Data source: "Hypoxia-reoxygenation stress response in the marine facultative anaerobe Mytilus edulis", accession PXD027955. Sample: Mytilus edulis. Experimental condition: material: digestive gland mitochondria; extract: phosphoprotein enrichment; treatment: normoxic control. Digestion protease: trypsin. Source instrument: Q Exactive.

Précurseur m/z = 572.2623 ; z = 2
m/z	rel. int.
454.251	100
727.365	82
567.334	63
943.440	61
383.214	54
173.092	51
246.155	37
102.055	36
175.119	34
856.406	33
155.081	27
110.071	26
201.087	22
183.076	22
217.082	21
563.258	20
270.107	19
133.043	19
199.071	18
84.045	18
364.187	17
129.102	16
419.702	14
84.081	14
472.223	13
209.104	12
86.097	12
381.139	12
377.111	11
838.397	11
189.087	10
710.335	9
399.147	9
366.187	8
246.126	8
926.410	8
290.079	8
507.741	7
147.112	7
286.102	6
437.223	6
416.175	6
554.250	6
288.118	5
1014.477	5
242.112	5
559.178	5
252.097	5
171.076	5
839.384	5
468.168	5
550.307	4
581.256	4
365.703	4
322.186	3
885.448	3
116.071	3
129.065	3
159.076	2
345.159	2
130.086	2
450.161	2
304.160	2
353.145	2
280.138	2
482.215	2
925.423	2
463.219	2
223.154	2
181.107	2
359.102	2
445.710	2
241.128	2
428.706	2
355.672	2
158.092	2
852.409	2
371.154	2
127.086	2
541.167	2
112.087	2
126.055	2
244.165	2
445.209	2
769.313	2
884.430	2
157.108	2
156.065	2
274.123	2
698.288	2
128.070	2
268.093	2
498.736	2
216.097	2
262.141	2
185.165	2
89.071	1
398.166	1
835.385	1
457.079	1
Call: EASEC[+57.0215]LAHAR (secure, 99%)
Mods: carbamidomethylation on C5; Formula: C45H74N16O17S; Cleavages seen: 9 of 9; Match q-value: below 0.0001; Protein: Peroxisomal biogenesis factor 3 (MEDL_11337, A0A8S3QI41); Measured neutral mass: 1142.510 Da; Stretches of unproven order: none
Fragment matches:
y4 454.251
y6 727.365
y5 567.334
y8 943.440
y3 383.214
a2 173.092
y2 246.155
a1 102.055
y1 175.119
y7 856.406
imm H 110.071
b2 201.087
b2-18 183.076
internal-SE 217.082
parent-18^2 563.258
b3-18 270.107
imm C(cam) 133.043
internal-SE-18 199.071
imm E-18 84.045
y6^2 364.187
y7-18^2 419.702
y8^2 472.223
internal-AH 209.104
imm L/I 86.097
internal-SEC[+57.0215] 377.111
y7-18 838.397
internal-SE-28 189.087
y6-17 710.335
b4-18 399.147
y3-17 366.187
internal-C[+57.0215]L-28 246.126
y8-17 926.410
internal-EC[+57.0215] 290.079
y9^2 507.741
y4-17 437.223
b3 288.118
y9 1014.477
b5-18 559.178
y7-17 839.384
y5-17 550.307
internal-LAH 322.186
internal-AS 159.076
internal-C[+57.0215]LA 345.159
internal-AHA 280.138
internal-C[+57.0215]LAH 482.215
y8-18 925.423
y8-18^2 463.219
internal-AH-28 181.107
internal-SEC[+57.0215]-18 359.102
y7^2 428.706
y6-17^2 355.672
y1-17 158.092
imm R-17 112.087
y1-18 157.108
internal-C[+57.0215]L 274.123
y9-18^2 498.736